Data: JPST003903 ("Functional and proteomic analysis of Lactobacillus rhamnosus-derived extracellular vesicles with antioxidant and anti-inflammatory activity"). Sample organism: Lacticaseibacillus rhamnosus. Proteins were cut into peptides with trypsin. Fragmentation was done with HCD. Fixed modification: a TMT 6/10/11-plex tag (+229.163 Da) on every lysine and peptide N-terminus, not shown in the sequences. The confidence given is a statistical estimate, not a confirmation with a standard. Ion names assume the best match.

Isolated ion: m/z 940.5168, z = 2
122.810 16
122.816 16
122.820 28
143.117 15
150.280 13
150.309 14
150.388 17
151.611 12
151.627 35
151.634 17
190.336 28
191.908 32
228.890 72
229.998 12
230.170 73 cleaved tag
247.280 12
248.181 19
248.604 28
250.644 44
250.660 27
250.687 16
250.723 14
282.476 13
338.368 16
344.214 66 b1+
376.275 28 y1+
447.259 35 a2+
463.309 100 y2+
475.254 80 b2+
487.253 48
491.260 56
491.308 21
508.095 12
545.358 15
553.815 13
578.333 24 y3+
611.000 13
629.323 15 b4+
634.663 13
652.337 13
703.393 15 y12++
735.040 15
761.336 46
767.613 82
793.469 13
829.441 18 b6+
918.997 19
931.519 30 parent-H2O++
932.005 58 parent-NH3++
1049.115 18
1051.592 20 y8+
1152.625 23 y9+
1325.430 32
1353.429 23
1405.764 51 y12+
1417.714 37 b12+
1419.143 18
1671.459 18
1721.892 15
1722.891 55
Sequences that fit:
1) NMPGVTGTTTIDSK	0.99
Modified residues: only the fixed ones
Chemical formula: C74[13C]8H140N18[15N]2O27S
Theoretical neutral mass: 1879.0127 Da
Precursor mass error: +3.4 ppm
Matched intensity: 39%
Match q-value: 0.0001
Neutral mass: 1879.019 Da